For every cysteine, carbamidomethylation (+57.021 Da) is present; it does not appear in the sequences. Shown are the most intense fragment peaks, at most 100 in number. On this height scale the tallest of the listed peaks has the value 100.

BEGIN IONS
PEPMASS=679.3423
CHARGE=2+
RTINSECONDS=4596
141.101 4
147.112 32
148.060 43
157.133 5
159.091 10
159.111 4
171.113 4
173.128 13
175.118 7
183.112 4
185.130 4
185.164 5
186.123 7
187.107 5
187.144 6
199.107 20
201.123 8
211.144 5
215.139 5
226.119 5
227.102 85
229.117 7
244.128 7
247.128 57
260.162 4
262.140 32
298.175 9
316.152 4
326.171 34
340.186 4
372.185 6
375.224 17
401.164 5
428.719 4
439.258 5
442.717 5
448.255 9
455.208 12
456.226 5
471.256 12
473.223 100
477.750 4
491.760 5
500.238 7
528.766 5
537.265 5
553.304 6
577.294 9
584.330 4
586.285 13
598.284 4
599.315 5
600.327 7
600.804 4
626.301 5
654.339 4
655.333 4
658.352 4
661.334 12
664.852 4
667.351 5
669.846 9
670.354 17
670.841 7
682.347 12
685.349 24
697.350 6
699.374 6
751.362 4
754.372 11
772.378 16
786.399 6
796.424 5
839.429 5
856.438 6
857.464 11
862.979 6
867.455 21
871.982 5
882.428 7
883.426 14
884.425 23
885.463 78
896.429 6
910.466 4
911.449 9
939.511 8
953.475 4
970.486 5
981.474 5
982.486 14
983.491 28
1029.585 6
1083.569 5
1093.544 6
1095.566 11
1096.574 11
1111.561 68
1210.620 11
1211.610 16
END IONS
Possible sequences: {"GKADVDVSLPEVE": "secure"}
Modifications: none; Monoisotopic mass: 1356.6773 Da; Error: -5.3 ppm; Bonds covered: 10 of 12; Protein: Neuroblast differentiation-associated protein AHNAK isoform X20 (Ahnak, A0A9J7GVT0); Measured neutral mass: 1356.670 Da
Fragment assignments:
148.06 y1
247.13 y2
473.22 y4
186.12 b2
372.19 b4
471.26 b5
586.29 b6
685.35 b7
772.38 b8
885.46 b9
491.76 b10²⁺
1111.56 b11
1210.62 b12
229.12 y2-H2O
455.21 y4-H2O
655.33 y6-H2O
754.37 b8-H2O
867.46 b9-H2O
1093.54 b11-H2O
857.46 a9
1083.57 a11
159.11 int VS-CO
173.13 int SL-CO
183.11 int SL-H2O
187.11 int VS
199.11 int PE-CO
201.12 int SL
211.14 int LP
227.10 int PE
298.18 int SLP
326.17 int PEV
340.19 int LPE
401.16 int ADVD

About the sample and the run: Source species: Cricetulus griseus. Sample conditions: strain: CHO-K1 (monoclonal antibody producing); material: cells; medium: SFM-II; treatment: 37 °C (no shift). Protein digestion was performed with trypsin. Acquisition details: instrument Orbitrap Eclipse, fragmentation HCD.